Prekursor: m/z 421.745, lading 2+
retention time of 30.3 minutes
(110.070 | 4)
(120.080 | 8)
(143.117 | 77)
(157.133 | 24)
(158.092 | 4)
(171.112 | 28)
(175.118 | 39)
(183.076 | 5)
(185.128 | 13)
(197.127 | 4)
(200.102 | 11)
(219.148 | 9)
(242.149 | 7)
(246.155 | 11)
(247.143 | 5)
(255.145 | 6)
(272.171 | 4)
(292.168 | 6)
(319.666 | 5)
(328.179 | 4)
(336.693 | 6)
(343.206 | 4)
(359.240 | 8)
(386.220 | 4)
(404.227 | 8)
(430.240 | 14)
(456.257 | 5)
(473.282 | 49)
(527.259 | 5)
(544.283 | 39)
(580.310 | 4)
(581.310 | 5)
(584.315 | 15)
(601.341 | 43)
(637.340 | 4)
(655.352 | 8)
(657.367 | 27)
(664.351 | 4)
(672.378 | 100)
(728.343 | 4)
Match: GLAQNLAR
Estimated confidence: very strong
Bond coverage: 6 of 7
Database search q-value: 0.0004
Residues whose order the peaks leave open: G1-L2
Matched peaks: 143.117 = a2; 157.133 = LA-CO internal; 158.092 = y1-NH3; 171.112 = b2; 175.118 = y1; 185.128 = LA internal; 200.102 = AQ internal; 242.149 = b3; 246.155 = y2; 328.179 = y6-NH3(2+); 336.693 = y6(2+); 359.240 = y3; 456.257 = y4-NH3; 473.282 = y4; 580.310 = b6-NH3; 584.315 = y5-NH3; 601.341 = y5; 655.352 = y6-NH3; 672.378 = y6

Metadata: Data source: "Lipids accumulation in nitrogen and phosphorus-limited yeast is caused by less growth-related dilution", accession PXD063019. The study covers Yarrowia lipolytica and Rhodotorula toruloides. Conditions of this sample: strain: IFO0880; material: cells; method: label-free data-dependent acquisition, Orbitrap Fusion Lumos. The protein sample was treated with trypsin for digestion. Tandem mass spectra were obtained by HCD.